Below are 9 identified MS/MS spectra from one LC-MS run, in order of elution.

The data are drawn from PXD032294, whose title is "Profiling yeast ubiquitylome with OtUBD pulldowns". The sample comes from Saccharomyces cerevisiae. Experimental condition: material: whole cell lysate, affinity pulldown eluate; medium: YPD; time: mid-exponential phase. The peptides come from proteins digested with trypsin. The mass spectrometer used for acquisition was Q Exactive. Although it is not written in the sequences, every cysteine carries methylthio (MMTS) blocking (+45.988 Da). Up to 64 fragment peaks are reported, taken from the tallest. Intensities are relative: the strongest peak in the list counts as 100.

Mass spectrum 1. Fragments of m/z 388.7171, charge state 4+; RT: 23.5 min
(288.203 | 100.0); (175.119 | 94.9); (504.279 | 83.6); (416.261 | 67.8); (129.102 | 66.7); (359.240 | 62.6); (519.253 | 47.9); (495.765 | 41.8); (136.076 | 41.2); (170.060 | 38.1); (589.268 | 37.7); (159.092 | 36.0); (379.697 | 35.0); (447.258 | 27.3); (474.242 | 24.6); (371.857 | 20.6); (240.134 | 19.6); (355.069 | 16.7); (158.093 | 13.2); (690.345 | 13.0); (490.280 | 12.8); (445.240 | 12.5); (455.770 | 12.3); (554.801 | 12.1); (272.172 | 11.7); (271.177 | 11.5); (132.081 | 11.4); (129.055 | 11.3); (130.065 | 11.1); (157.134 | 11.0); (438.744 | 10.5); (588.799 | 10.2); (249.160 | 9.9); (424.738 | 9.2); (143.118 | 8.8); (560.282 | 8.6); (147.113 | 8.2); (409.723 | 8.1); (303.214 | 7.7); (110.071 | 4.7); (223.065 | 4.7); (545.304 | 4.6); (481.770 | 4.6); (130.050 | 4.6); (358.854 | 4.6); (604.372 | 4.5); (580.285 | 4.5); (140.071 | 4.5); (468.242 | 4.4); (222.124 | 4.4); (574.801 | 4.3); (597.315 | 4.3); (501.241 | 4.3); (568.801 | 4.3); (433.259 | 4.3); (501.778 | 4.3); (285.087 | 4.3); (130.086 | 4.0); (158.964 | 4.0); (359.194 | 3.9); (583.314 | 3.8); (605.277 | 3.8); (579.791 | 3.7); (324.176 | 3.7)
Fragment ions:
- y2, 288.20
- y1, 175.12
- b9²⁺, 504.28
- y4, 416.26
- y3, 359.24
- b9-NH3²⁺, 495.77
- b8²⁺, 447.26
- y1-NH3, 158.09
- y2-NH3, 271.18
- b8-NH3²⁺, 438.74
- b11-NH3²⁺, 588.80
- b10-NH3²⁺, 560.28
- y5, 545.30
- b11²⁺, 597.32
- b10²⁺, 568.80
Ranked matches:
* KNRPRPSGNEGAIR - 0.90
PTMs: none
Monoisotopic mass: 1550.8390 Da
Intensity explained: 46%
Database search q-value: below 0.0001
Source protein: Suppressor protein STM1 (STM1, P39015)
Species: Saccharomyces cerevisiae

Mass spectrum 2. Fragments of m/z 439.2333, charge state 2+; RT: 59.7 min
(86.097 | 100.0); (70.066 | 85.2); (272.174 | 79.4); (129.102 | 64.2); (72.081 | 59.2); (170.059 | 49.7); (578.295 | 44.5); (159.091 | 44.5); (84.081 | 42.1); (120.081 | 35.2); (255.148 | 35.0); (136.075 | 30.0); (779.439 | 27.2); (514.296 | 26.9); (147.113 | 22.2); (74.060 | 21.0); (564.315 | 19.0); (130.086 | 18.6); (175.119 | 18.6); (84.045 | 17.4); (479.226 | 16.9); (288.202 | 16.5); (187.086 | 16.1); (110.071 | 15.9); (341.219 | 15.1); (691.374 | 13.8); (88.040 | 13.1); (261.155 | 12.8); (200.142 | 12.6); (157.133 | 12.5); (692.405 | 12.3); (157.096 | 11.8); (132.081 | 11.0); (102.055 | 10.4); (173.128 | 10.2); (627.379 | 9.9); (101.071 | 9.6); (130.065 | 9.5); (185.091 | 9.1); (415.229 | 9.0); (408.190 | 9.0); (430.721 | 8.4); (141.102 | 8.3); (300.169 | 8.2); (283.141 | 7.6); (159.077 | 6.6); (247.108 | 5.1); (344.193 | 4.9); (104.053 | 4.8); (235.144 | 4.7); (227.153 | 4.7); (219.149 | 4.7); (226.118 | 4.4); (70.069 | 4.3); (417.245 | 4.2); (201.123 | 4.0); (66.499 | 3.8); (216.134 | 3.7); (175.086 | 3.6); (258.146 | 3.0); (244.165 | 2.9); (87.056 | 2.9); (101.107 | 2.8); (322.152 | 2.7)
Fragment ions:
- Imm-L/I, 86.10
- a2, 272.17
- y1-H2O, 129.10
- Imm-V, 72.08
- y5, 578.30
- Imm-W, 159.09
- Imm-K-NH3, 84.08
- y5-CH4SO, 514.30
- y1, 147.11
- y1-NH3, 130.09
- y4, 479.23
- y6, 691.37
- y2, 261.16
- y6-CH4SO, 627.38
- y4-CH4SO, 415.23
- y3, 408.19
- precursor-NH3²⁺, 430.72
- b2, 300.17
- y3-CH4SO, 344.19
- Imm-M, 104.05
- Imm-N, 87.06
- Imm-K, 101.11
Ranked matches:
* WIVAM(ox)NK - 0.99
PTMs: oxidation on M5
Monoisotopic mass: 876.4528 Da
Intensity explained: 50%
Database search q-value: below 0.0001
Source protein: 1-(5-phosphoribosyl)-5-[(5-phosphoribosylamino)methylideneamino] imidazole-4-carboxamide isomerase (HIS6, P40545)
Species: Saccharomyces cerevisiae

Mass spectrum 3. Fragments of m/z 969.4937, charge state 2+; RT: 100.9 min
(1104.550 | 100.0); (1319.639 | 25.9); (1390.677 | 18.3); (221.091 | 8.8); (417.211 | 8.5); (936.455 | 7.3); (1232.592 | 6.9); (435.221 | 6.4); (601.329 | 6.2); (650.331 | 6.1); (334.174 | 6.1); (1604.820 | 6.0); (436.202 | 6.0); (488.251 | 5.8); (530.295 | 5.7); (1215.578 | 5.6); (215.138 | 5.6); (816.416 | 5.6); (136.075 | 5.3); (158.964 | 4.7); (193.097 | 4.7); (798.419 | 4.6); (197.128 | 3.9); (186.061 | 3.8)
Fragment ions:
- y11, 1104.55
- y13, 1319.64
- y14, 1390.68
- b2, 221.09
- b4-H2O, 417.21
- y9, 936.46
- y12, 1232.59
- b4, 435.22
- b6-H2O, 601.33
- y6, 650.33
- b3, 334.17
- y16, 1604.82
- y4, 436.20
- b5-H2O, 530.30
- y12-NH3, 1215.58
- int LT, 215.14
- b8-H2O, 816.42
- Imm-Y, 136.08
- a2, 193.10
- int LT-H2O, 197.13
Ranked matches:
* GYLTLASQPATNATLSSDK - 0.99
PTMs: none
Monoisotopic mass: 1936.9742 Da
Intensity explained: 93%
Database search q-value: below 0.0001
Source protein: Methylenetetrahydrofolate reductase 1 (MET12, P46151)
Species: Saccharomyces cerevisiae

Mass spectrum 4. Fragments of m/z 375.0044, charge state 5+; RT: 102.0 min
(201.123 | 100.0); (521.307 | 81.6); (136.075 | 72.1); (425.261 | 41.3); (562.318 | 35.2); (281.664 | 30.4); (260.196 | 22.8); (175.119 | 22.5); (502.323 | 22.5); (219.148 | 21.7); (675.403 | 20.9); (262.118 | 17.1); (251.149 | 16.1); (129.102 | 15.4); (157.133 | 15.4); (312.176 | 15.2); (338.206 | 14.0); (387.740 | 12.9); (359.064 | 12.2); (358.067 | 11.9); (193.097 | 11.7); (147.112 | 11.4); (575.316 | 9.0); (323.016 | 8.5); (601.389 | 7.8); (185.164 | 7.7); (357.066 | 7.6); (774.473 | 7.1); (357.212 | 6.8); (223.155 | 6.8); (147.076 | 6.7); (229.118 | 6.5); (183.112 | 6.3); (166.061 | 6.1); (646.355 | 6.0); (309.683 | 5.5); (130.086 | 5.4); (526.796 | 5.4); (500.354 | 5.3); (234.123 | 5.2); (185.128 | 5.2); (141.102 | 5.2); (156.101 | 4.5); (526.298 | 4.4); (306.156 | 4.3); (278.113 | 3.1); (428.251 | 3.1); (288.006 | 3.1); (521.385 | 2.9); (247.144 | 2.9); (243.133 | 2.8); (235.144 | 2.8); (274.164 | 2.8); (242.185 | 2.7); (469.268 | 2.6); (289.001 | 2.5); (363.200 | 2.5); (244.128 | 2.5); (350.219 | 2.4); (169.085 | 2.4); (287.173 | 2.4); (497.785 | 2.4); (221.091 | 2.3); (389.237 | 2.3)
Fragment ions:
- Imm-Y, 136.08
- y3, 425.26
- y4, 562.32
- y4²⁺, 281.66
- y1, 175.12
- y5, 675.40
- a2, 157.13
- y2, 312.18
- y5²⁺, 338.21
- y6²⁺, 387.74
- b5, 575.32
- y6, 774.47
- int LKD, 357.21
- b6, 646.36
- y9²⁺ M+1, 526.80
- b2, 185.13
- y9²⁺, 526.30
- int GGY, 278.11
- b4, 428.25
- y7²⁺, 469.27
- int VLH, 350.22
- y8²⁺, 497.79
Ranked matches:
* ALKDFASSGGYVLHLHR - 0.99
PTMs: none
Monoisotopic mass: 1869.9850 Da
Intensity explained: 41%
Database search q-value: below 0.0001
Source protein: Pentafunctional AROM polypeptide (ARO1, P08566)
Species: Saccharomyces cerevisiae

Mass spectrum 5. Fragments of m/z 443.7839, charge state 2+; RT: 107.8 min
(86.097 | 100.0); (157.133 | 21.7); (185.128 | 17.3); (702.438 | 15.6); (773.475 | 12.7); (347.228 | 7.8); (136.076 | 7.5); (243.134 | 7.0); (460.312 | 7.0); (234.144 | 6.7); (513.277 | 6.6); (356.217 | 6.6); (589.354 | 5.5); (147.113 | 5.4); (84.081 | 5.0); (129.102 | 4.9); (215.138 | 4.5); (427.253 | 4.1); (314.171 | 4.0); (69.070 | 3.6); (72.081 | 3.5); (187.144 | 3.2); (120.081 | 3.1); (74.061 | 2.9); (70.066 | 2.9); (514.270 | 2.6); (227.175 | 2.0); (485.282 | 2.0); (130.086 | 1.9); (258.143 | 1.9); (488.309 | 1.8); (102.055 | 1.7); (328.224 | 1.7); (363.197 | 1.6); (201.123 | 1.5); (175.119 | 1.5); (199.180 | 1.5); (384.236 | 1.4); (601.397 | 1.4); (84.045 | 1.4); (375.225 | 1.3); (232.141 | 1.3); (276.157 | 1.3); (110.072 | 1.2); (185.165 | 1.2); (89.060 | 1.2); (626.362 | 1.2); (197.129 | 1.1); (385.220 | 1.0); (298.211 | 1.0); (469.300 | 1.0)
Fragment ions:
- Imm-L/I, 86.10
- a2, 157.13
- b2, 185.13
- y6, 702.44
- y7, 773.48
- y3, 347.23
- int LE, 243.13
- y4, 460.31
- y2, 234.14
- int LEI, 356.22
- y5, 589.35
- y1, 147.11
- Imm-K-NH3, 84.08
- y1-H2O, 129.10
- int LE-CO, 215.14
- b4, 427.25
- int ALE, 314.17
- int IL, 227.18
- y1-NH3, 130.09
- Imm-E, 102.06
- int LS, 201.12
- int IL-CO, 199.18
- Imm-E-H2O, 84.05
- b3, 298.21
- int LEIL, 469.30
Ranked matches:
* IALEILSK - 0.99
PTMs: none
Monoisotopic mass: 885.5535 Da
Intensity explained: 81%
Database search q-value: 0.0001
Source protein: Protein HLJ1 (HLJ1, P48353)
Species: Saccharomyces cerevisiae

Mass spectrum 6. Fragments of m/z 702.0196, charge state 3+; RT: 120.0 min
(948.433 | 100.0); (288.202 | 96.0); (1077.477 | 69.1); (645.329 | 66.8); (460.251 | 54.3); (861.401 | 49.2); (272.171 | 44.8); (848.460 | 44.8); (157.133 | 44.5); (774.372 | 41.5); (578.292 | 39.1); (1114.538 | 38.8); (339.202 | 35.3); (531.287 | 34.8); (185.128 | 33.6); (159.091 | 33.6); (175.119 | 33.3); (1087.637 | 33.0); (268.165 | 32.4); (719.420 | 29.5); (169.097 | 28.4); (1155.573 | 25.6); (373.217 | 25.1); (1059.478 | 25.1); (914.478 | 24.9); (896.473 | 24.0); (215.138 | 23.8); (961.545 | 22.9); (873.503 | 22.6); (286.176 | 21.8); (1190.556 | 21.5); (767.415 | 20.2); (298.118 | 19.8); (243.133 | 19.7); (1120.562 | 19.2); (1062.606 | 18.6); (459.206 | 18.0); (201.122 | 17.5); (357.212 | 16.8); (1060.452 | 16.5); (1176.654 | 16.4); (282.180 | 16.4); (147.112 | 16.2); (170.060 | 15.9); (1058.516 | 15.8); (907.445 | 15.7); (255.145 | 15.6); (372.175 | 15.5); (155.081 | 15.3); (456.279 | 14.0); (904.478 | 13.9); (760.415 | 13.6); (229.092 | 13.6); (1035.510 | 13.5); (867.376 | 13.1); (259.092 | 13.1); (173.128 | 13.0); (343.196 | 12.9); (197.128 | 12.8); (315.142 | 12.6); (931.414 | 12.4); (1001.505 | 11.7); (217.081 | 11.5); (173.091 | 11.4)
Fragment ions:
- y9, 948.43
- y10, 1077.48
- y6, 645.33
- y4, 460.25
- y8, 861.40
- y2, 272.17
- a2, 157.13
- y7, 774.37
- b4-H2O, 339.20
- y5, 531.29
- b2, 185.13
- y1, 175.12
- b3-H2O, 268.17
- y3, 373.22
- y10-H2O, 1059.48
- b9, 914.48
- b9-H2O, 896.47
- int LT, 215.14
- b3, 286.18
- y11, 1190.56
- int LE, 243.13
- int SLEE, 459.21
- int SL, 201.12
- b4, 357.21
- y10-NH3, 1060.45
- y2-NH3, 255.15
- int LEE, 372.18
- int TA-H2O, 155.08
- b5, 456.28
- int EE, 259.09
- int SL-CO, 173.13
- int LT-H2O, 197.13
- y9-NH3, 931.41
- int ES, 217.08
- int TA, 173.09
Ranked matches:
* ALTAVSLEEIESSENASTPR - 0.99
PTMs: none
Monoisotopic mass: 2103.0332 Da
Intensity explained: 60%
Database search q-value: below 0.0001
Source protein: ADP-ribosylation factor guanine nucleotide-exchange factor SEC7 (SEC7, P11075)
Species: Saccharomyces cerevisiae

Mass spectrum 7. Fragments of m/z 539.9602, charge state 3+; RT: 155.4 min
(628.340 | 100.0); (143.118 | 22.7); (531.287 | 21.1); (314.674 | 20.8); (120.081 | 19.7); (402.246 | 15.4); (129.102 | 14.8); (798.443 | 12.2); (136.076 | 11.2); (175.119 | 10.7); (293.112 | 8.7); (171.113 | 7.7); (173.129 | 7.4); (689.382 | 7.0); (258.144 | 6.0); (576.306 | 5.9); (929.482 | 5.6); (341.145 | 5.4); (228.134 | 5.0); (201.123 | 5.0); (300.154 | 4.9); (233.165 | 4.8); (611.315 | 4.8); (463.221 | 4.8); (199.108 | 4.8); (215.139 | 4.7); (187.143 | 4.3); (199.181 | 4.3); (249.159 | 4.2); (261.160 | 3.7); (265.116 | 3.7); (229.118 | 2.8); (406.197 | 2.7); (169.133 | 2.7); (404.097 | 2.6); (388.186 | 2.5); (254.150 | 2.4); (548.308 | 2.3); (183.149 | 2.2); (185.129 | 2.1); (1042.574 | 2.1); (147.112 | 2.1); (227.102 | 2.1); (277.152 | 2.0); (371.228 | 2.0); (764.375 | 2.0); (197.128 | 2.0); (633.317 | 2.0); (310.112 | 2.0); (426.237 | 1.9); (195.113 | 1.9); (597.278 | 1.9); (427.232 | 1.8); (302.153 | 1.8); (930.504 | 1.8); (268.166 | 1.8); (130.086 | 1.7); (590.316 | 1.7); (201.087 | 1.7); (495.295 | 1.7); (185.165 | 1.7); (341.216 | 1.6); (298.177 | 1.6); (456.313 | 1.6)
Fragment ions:
- y5, 628.34
- a2, 143.12
- y4, 531.29
- y5²⁺, 314.67
- y3, 402.25
- y7, 798.44
- Imm-Y, 136.08
- y1, 175.12
- int EY, 293.11
- b2, 171.11
- b6, 689.38
- b5, 576.31
- y8, 929.48
- int PEN, 341.15
- int NL, 228.13
- int VE-CO, 201.12
- b3, 300.15
- y5-NH3, 611.32
- b4, 463.22
- int PE-CO, 199.11
- int YL-CO, 249.16
- int EY-CO, 265.12
- int VE, 229.12
- int EYL, 406.20
- int EYL-H2O, 388.19
- a5, 548.31
- y9, 1042.57
- int PE, 227.10
- int YL, 277.15
- int LMG, 302.15
- int GIP, 268.17
Ranked matches:
* AVEYLLMGIPENLR - 0.99
PTMs: none
Monoisotopic mass: 1616.8596 Da
Intensity explained: 73%
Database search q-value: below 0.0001
Source protein: UV excision repair protein RAD23 (RAD23, P32628)
Species: Saccharomyces cerevisiae

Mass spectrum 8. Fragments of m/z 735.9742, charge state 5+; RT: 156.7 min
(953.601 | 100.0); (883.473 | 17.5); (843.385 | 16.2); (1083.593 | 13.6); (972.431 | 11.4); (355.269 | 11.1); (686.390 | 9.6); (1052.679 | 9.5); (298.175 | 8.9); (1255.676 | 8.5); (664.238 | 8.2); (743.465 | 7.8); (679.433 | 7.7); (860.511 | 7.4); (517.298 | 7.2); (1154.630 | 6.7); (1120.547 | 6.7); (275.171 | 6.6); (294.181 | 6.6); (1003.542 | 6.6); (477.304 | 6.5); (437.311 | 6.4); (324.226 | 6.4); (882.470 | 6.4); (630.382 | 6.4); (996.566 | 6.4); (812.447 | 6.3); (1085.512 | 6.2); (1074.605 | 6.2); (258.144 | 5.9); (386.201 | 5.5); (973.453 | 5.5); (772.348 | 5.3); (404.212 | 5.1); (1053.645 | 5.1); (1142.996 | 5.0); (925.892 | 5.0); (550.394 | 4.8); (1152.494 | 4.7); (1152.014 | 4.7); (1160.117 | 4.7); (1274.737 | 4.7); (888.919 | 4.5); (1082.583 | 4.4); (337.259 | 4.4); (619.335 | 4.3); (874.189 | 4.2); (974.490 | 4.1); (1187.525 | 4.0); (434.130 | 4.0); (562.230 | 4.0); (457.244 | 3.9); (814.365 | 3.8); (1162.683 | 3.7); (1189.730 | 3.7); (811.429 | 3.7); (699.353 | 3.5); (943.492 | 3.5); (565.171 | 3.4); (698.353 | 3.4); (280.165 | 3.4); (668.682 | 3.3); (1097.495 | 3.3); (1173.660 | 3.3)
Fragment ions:
- y8, 953.60
- y9, 1052.68
- y6, 743.47
- int PLLLLE, 679.43
- y4, 517.30
- y2, 275.17
- y17²⁺, 1003.54
- y8²⁺, 477.30
- int PLLL, 437.31
- int PLL, 324.23
- y5, 630.38
- y2-NH3, 258.14
- y3-H2O, 386.20
- y3, 404.21
- int PLLLL, 550.39
- int FCH, 434.13
- y10, 1189.73
- int MFCH, 565.17
Ranked matches:
* IAMFCHVGPEQVVNVHDVNSTYHVPLLLLEQK - 0.90
PTMs: only the fixed ones
Monoisotopic mass: 3674.8412 Da
Intensity explained: 42%
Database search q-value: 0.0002
Source protein: CTP synthase 1 (URA7, P28274)
Species: Saccharomyces cerevisiae

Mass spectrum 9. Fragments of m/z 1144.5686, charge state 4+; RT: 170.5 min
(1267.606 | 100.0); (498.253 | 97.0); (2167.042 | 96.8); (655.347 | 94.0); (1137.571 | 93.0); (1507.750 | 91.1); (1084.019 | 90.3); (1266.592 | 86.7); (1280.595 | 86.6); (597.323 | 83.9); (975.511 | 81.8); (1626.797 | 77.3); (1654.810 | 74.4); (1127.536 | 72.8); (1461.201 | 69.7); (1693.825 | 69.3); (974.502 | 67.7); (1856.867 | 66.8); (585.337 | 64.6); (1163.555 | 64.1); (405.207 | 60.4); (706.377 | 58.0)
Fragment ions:
- y10 M+1, 1267.61
- int PATVE, 498.25
- y18, 2167.04
- y5, 655.35
- y9, 1137.57
- y12, 1507.75
- y18²⁺, 1084.02
- y10, 1266.59
- b11, 1280.60
- int PATVEV, 597.32
- y8 M+1, 975.51
- a14, 1626.80
- b14, 1654.81
- y19²⁺, 1127.54
- y26²⁺, 1461.20
- y14, 1693.83
- y8, 974.50
- y15, 1856.87
- int PIIFN, 585.34
- y3, 405.21
Ranked matches:
* AWEPTEENPIIFNLPATVEVASPNVYADQIEYFATHITER - 0.90
PTMs: none
Monoisotopic mass: 4574.2282 Da
Intensity explained: 93%
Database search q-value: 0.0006
Source protein: 2-isopropylmalate synthase (LEU4, P06208)
Species: Saccharomyces cerevisiae